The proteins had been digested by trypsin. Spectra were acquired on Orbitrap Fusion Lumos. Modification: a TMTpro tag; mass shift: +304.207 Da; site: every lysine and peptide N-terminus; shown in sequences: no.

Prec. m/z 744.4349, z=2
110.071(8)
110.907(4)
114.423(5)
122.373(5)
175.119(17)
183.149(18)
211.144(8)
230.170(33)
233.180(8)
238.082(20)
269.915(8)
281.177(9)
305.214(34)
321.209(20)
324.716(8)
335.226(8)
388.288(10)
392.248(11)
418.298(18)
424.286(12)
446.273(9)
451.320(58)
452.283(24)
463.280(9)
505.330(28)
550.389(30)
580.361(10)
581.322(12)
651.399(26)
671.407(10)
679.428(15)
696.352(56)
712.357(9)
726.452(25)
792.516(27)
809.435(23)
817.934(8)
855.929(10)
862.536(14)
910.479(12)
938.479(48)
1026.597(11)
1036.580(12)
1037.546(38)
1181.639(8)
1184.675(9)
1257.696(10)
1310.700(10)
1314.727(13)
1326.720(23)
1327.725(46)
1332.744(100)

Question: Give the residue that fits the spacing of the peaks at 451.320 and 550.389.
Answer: The difference is 99.069, which corresponds to valine (V), residue mass 99.068.

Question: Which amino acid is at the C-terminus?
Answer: Lysine, written K.

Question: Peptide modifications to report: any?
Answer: No, none to report.

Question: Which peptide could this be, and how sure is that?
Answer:
#1 FEDLEVK, very high, 99%

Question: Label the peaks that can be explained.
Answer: {"y1": 451.320, "y2": 550.389, "y3": 679.428, "y4": 792.516, "y6": 1036.580, "b1": 452.283, "b2": 581.322, "b3": 696.352, "b4": 809.435, "b5": 938.479, "b6": 1037.546, "a1": 424.286, "a5": 910.479, "cleaved tag": 305.214}

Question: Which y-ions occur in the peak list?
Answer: y1, y2, y3, y4 and y6.

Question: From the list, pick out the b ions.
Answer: b1, b2, b3, b4, b5 and b6.